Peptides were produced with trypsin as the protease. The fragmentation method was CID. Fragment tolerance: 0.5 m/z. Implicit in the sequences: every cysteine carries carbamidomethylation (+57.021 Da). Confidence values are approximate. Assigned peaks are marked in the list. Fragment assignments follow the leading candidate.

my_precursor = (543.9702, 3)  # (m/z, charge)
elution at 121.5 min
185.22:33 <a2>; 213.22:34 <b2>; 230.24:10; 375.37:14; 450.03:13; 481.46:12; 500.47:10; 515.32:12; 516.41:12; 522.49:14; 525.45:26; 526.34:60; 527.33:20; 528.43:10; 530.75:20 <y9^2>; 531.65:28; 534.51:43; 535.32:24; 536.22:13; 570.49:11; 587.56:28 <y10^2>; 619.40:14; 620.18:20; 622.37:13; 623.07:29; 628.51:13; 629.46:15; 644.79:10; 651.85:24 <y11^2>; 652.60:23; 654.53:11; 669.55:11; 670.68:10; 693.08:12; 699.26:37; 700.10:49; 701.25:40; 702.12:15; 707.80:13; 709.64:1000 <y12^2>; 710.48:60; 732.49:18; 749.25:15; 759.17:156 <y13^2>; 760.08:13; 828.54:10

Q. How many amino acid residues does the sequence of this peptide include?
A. 14 amino acid residues.

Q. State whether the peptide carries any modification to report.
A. No, there is none to report.

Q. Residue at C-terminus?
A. Lysine, written K.

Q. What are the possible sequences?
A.
- IVDELVTKLEDEVK [99%]